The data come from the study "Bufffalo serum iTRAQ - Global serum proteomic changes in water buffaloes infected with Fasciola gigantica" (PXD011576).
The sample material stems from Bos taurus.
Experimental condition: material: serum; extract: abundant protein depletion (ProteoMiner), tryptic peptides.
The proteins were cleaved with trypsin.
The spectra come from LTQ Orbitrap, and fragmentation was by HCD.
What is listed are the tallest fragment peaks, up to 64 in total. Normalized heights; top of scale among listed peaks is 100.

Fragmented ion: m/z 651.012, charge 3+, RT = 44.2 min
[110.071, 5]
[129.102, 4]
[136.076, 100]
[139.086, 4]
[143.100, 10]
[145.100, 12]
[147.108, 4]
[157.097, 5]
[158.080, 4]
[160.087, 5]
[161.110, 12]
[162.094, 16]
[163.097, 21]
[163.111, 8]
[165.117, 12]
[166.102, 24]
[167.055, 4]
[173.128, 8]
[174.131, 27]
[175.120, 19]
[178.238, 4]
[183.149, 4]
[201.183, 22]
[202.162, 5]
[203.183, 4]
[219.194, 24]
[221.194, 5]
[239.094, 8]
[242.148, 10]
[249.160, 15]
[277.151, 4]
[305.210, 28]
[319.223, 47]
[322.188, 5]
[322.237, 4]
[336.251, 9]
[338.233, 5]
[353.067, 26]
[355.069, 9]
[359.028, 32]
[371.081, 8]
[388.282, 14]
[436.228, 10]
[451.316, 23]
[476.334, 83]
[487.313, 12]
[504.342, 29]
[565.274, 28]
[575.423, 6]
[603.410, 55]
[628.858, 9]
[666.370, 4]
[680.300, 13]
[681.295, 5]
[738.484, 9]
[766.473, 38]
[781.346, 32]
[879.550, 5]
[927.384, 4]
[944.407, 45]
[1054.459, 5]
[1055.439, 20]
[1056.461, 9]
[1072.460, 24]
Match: K[+304.2054]AVYLQYTDENFR
Assignment confidence: firm
Mods: an iTRAQ 8-plex tag on K1 | Share of listed intensity explained: 49% | From protein: ferroxidase (CP, A0A3Q1NJB1) | Order not shown by the fragments: K1-A2
Marked peaks: 136.076 = Imm-Y | 603.410 = b3 | 944.407 = y7 | 766.473 = b4 | 781.346 = y6 | 504.342 = b2 | 305.210 = intact tag | 565.274 = y4 | 1072.460 = y8 | 1055.439 = y8-NH3 | 175.120 = y1 | 249.160 = internal-YL-CO | 680.300 = y5 | 487.313 = b2-NH3 | 242.148 = internal-LQ | 436.228 = y3 | 738.484 = a4 | 575.423 = a3 | 879.550 = b5 | 1054.459 = y8-H2O | 322.188 = y2 | 927.384 = y7-NH3 | 277.151 = internal-YL